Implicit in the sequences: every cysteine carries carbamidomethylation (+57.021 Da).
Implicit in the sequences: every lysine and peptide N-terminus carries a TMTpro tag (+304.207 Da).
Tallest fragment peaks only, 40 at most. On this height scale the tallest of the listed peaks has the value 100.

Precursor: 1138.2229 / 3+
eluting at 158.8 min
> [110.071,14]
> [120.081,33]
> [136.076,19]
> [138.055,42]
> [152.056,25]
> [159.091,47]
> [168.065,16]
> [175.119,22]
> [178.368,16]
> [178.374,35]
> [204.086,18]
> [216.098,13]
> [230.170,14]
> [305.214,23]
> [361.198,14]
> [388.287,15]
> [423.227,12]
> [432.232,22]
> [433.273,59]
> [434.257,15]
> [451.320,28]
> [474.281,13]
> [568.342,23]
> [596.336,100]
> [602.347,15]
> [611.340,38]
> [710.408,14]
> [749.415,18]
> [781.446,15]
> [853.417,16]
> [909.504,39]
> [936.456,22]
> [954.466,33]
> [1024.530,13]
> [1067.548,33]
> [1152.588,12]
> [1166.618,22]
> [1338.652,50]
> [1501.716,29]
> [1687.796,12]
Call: QYPCTLVGTWNTWYGEQDQAVHLWR, very high
Formula: C150[13C]7H223N39[15N]2O43S
Monoisotopic mass: 3411.6420 Da
Precursor mass error: +1.4 ppm
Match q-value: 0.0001
Neutral mass: 3411.647 Da
Order taken from the database: P3-C4, G8-T12, G15-E16
Interpreted peaks: 110.071 (immonium H); 136.076 (immonium Y); 159.091 (immonium W); 175.119 (y1); 216.098 (internal NT); 305.214 (cleaved tag); 361.198 (y2); 433.273 (b1); 474.281 (y3); 568.342 (a2); 596.336 (b2); 611.340 (y4); 710.408 (y5); 781.446 (y6); 853.417 (b4); 909.504 (y7); 936.456 (b5-H2O); 954.466 (b5); 1024.530 (y8); 1067.548 (b6); 1152.588 (y9); 1166.618 (b7); 1338.652 (y11); 1501.716 (y12); 1687.796 (y13)

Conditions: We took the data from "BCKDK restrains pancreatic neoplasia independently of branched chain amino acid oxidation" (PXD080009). Source organism: Mus musculus. Experimental condition: material: pancreas tissue; extract: phosphopeptide enrichment (Fe-NTA). The proteins underwent trypsin digestion. Instrument = Orbitrap Fusion Lumos; fragmentation = HCD.